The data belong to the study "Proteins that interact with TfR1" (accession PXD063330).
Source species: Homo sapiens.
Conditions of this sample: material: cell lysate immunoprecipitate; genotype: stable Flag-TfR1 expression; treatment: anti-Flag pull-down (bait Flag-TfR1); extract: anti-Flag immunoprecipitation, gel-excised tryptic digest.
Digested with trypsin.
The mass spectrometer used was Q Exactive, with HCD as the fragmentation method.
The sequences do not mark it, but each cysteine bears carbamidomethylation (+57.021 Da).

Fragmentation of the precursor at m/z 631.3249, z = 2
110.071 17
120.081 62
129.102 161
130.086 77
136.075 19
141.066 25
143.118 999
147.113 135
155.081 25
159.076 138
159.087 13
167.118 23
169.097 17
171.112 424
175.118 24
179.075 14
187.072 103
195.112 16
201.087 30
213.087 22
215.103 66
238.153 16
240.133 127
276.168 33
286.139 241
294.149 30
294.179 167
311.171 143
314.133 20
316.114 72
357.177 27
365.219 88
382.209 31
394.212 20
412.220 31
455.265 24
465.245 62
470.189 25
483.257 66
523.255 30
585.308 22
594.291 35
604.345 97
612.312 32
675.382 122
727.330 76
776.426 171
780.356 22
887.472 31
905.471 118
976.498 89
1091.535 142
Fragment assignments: 147.113: y(1), 294.179: y(2), 365.219: y(3), 604.345: y(5), 675.382: y(6), 776.426: y(7), 905.471: y(8), 976.498: y(9), 1091.535: y(10), 171.112: b(2), 286.139: b(3), 357.177: b(4), 129.102: y(1)-18, 130.086: y(1)-17, 276.168: y(2)-18, 143.118: a(2), 159.076: internal-DA-28, 187.072: internal-DA, 201.087: internal-AE, 215.103: internal-VD, 240.133: internal-E[Dehydrated]K, 311.171: internal-AE[Dehydrated]K, 316.114: internal-DAE, 382.209: internal-AE[Dehydrated]KA, 412.220: internal-TAE[Dehydrated]K, 120.081: immonium F
Ranked matches:
  AVDAETAE[Dehydrated]KAFK, probability 0.75